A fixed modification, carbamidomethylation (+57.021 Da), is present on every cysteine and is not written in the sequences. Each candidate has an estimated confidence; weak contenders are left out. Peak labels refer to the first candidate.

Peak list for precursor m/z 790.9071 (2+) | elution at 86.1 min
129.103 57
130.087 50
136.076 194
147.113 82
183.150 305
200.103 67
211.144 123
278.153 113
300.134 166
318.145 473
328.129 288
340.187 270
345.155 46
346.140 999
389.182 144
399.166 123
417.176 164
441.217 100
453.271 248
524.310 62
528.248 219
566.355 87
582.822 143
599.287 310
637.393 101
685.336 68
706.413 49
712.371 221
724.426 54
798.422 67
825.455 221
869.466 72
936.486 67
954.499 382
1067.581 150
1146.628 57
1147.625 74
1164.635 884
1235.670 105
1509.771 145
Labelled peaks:
346.140 → b3
1164.635 → y10
318.145 → a3
954.499 → y8
599.287 → y5
183.150 → internal PI-CO
328.129 → b3-H2O
340.187 → internal PIE
453.271 → internal PIEL
712.371 → y6
825.455 → y7
528.248 → y4
136.076 → Y immonium
417.176 → b4
1067.581 → y9
1509.771 → y13
389.182 → a4
582.822 → y10++
211.144 → internal PI
399.166 → b4-H2O
278.153 → y2
1235.670 → y11
637.393 → internal PIELIA
441.217 → y3
566.355 → internal PIELI
147.113 → y1
1147.625 → y10-H2O iso1
936.486 → y8-H2O
1146.628 → y10-H2O
129.103 → y1-H2O
130.087 → y1-NH3
Top candidate: AQ[Ammonia-loss]YAPIELIASYMK
Probability correct: 0.45
Neutral mass: 1579.800 Da

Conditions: This one is from Segatella baroniae B14. Recorded for this sample: strain: B14; material: cells; medium: M2-B. The peptides result from digestion with trypsin. Instrument: Q Exactive HF; fragmentation: HCD.